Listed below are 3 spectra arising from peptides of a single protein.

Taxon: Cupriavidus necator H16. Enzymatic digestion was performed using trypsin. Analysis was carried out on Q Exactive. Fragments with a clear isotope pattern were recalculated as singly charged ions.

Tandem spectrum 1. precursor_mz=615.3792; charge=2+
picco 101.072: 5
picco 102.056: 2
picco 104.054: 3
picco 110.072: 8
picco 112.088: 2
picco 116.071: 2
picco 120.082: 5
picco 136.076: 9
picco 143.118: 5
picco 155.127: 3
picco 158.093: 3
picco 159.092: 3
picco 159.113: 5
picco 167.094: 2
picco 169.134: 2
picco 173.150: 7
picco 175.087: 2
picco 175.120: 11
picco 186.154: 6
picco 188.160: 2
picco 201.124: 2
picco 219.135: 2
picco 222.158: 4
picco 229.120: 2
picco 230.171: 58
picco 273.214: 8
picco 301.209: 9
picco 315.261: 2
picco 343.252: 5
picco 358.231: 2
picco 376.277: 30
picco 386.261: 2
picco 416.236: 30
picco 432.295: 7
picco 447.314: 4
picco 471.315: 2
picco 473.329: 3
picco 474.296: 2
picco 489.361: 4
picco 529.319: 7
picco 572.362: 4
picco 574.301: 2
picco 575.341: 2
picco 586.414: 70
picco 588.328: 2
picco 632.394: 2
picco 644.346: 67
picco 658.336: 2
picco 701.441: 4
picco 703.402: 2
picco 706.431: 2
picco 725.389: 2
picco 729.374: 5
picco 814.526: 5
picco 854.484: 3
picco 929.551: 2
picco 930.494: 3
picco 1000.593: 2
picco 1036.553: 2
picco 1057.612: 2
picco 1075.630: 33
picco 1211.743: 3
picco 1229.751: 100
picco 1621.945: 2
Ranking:
1. [+229.1629]-ADLDPLK[+229.1629] | high
Ion assignments: {"201.124": "internal DL-CO", "229.120": "internal DL", "230.171": "whole tag", "273.214": "a1", "301.209": "b1", "376.277": "y1", "416.236": "b2", "489.361": "y2", "529.319": "b3", "586.414": "y3", "644.346": "b4", "701.441": "y4", "814.526": "y5", "854.484": "b6", "929.551": "y6", "1229.751": "parent"}

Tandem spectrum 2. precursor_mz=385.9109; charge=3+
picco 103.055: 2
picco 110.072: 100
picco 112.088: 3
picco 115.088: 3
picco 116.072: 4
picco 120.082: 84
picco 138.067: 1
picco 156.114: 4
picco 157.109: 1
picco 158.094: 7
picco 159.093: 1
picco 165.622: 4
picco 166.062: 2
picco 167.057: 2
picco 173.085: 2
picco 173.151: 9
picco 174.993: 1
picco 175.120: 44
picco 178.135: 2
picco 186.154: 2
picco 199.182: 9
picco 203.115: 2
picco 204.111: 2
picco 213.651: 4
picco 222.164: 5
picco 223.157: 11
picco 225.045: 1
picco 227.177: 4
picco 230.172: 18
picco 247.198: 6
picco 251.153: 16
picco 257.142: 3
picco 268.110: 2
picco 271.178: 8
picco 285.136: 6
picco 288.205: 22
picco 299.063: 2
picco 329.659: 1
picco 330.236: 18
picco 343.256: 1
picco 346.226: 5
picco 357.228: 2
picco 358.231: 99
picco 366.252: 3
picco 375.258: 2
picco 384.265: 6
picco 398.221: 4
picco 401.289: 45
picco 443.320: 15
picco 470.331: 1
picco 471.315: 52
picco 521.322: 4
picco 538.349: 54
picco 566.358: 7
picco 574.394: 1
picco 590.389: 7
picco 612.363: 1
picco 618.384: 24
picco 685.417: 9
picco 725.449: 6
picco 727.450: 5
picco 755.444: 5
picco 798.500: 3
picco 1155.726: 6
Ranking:
1. [+229.1629]-QIFHLLR | high
Ion assignments: {"110.072": "imm(H)", "112.088": "imm(R-NH3)", "120.082": "imm(F)", "157.109": "y1-H2O", "158.094": "y1-NH3", "175.120": "y1", "199.182": "internal LL-CO", "223.157": "internal HL-CO", "227.177": "internal LL", "230.172": "whole tag", "251.153": "internal HL", "257.142": "internal FH-CO", "271.178": "y2-NH3", "285.136": "internal FH", "288.205": "y2", "330.236": "a1", "358.231": "b1", "384.265": "y3-NH3", "398.221": "internal IFH", "401.289": "y3", "443.320": "a2", "471.315": "b2", "521.322": "y4-NH3", "538.349": "y4", "590.389": "a3", "618.384": "b3", "685.417": "y5", "727.450": "a4", "755.444": "b4", "798.500": "y6", "1155.726": "parent"}

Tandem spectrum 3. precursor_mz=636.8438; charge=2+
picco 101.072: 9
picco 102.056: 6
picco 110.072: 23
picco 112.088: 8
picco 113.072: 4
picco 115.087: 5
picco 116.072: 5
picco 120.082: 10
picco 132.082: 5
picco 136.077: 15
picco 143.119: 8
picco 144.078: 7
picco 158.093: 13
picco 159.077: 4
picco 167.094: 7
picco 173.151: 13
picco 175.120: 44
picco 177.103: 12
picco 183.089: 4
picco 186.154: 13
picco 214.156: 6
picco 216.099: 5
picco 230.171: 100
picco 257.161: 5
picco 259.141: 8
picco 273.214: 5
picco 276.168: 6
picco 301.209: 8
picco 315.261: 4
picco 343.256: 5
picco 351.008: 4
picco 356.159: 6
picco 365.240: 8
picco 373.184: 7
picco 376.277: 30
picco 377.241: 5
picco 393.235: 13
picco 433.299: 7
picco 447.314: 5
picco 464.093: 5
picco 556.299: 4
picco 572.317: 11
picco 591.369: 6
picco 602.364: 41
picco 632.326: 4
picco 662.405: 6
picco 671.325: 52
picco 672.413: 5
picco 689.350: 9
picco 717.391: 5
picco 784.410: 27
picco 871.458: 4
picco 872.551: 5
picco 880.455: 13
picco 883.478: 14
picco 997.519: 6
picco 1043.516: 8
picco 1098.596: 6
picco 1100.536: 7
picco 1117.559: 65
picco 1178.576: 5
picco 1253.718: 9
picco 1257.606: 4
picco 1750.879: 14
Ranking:
1. [+229.1629]-YYDLVNTR | high
Ion assignments: {"112.088": "imm(R-NH3)", "136.077": "imm(Y)", "158.093": "y1-NH3", "175.120": "y1", "230.171": "whole tag", "259.141": "y2-NH3", "276.168": "y2", "365.240": "a1", "373.184": "y3-NH3", "393.235": "b1", "556.299": "b2", "602.364": "y5", "671.325": "b3", "717.391": "y6", "784.410": "b4", "880.455": "y7", "883.478": "b5", "997.519": "b6"}

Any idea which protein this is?
2-oxoglutarate dehydrogenase E1 component (odhA, Q59106).

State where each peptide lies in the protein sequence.
ADLDPLK (109-115), QIFHLLR (766-772), YYDLVNTR (835-842).

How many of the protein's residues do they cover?
A total of 22 of 950 residues (2%).